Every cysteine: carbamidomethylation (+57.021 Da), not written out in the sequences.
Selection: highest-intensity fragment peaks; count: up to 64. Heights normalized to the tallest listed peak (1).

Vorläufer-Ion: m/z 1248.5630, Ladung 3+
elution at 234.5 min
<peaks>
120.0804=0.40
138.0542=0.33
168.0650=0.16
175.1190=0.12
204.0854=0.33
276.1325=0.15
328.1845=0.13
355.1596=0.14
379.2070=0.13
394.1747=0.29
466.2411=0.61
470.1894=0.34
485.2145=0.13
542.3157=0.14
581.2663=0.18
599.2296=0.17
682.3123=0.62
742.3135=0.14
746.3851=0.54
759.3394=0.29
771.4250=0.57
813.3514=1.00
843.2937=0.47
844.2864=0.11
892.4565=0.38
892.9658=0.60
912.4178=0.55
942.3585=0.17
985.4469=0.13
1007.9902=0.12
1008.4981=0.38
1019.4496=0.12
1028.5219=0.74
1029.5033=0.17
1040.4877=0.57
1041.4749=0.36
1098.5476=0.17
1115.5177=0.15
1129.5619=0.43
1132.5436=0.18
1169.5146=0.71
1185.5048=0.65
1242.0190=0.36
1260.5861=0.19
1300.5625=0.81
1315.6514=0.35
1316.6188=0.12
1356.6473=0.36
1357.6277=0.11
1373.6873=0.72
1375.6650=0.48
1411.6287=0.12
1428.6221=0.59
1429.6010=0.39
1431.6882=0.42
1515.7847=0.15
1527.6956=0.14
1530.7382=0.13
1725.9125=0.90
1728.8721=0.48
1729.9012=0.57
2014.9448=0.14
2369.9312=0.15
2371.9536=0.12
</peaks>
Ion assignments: {"175.12": "y1", "379.21": "y3", "466.24": "y4", "581.27": "y5", "682.31": "y6", "813.35": "y7", "912.42": "y8", "1040.49": "y9", "1169.51": "y10", "1300.56": "y11", "1428.62": "y12", "1527.70": "y13", "1185.50": "y20++", "1242.02": "y21++", "276.13": "b2", "759.34": "b7", "1019.45": "b9", "1132.54": "b10", "1260.59": "b11", "1373.69": "b12", "742.31": "b7-NH3", "1115.52": "b10-NH3", "1356.65": "b12-NH3", "355.16": "internal PQE", "470.19": "internal PQED", "599.23": "internal PQEDE", "120.08": "imm F"}
Candidate: FQPTGNNPYLQLPQEDEEDVQMEQVMTDSGFR isolated at M+1
Match probability: 90%
Runners-up: n/a
Molecular formula: C160H240N42O58S2; Source protein: Protein GPR108 (GPR108, Q9NPR9); Order not shown by the fragments: F1-Q2, P3-N7, P8-Y9, P13-D19, G30-F31

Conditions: Taxonomy: Homo sapiens. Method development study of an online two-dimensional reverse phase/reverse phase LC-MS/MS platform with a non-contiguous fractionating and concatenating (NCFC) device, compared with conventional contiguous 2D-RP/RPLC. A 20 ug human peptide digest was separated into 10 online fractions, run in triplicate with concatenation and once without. Recorded for this sample: fraction: 04. The protein sample was treated with trypsin for digestion. Spectra were acquired by HCD fragmentation.